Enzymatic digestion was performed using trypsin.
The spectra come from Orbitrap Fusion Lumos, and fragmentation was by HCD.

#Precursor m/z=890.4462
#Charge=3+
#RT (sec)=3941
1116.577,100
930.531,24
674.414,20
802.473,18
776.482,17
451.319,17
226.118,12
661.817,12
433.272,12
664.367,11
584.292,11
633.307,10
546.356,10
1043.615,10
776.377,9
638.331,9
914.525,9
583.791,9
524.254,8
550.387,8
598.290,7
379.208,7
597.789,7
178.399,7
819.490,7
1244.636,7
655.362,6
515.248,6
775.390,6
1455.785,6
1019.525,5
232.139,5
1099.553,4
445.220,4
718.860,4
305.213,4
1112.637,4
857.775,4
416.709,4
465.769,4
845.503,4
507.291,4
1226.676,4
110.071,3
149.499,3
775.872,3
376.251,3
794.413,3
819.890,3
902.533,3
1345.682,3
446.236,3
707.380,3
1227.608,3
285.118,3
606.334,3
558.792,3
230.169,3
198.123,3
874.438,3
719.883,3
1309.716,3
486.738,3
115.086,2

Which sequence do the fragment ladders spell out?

The precursor has m/z 890.4462 and charge 3+, which gives a neutral mass of 2668.317 Da.

y series, C-terminal end first, starting from the mass of water plus a proton (19.018):
y2 232.139: +213.121 = maybe G + R, or N + V; order not shown
y3 379.208: +147.069 = F
y5 606.334: +227.126 = maybe A + R, or L/I + N, or Q + V; order not shown
y6 707.380: +101.046 = T
y7 794.413: +87.033 = S
y9 1019.525: +225.112 = maybe P + Q; order not shown
y10 1116.577: +97.052 = P
y11 1244.636: +128.059 = Q
y12 1345.682: +101.046 = T
From the last y ion up to MH+: 1323.64 = residues not identified by this step

b series, N-terminal end first, starting from the mass of a proton (1.007):
b1 433.272: +432.265 = Q with the terminal +304.21
b2 546.356: +113.084 = L/I
b3 674.414: +128.058 = Q
b4 802.473: +128.059 = Q
b5 930.531: +128.058 = Q
b6 1043.615: +113.084 = L/I

Between the cleavages of b 1043.615 and y 1345.682, by the precursor mass: 281.03 = residues not identified by this step

From these steps alone: [TMTpro]-QLQQQL(281.03 Da)TQP(225.112 Da)ST(227.126 Da)F(213.121 Da). L is written for L/I.

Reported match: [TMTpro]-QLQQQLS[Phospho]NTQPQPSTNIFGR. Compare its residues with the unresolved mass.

- S[Phospho]N: calculated 281.041, observed 281.03
- QP: calculated 225.111, observed 225.112
- NI: calculated 227.127, observed 227.126
- GR: calculated 213.123, observed 213.121
Calculated mass 2668.329 Da; observed 2668.317 Da.

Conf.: 0.90
Annotated peaks: 232.14 y2 | 379.21 y3 | 606.33 y5 | 707.38 y6 | 794.41 y7 | 446.24 y8^2+ | 1019.53 y9 | 1116.58 y10 | 558.79 y10^2+ | 1244.64 y11 | 1345.68 y12 | 433.27 b1 | 546.36 b2 | 674.41 b3 | 802.47 b4 | 930.53 b5 | 1043.62 b6 | 874.44 y8-NH3 | 1099.55 y10-NH3 | 1227.61 y11-NH3 | 1112.64 b7-H3PO4 | 1226.68 b8-H3PO4 | 1455.79 b10-H3PO4 | 902.53 a5 | 198.12 internal QP-CO | 226.12 internal QP | 305.21 whole tag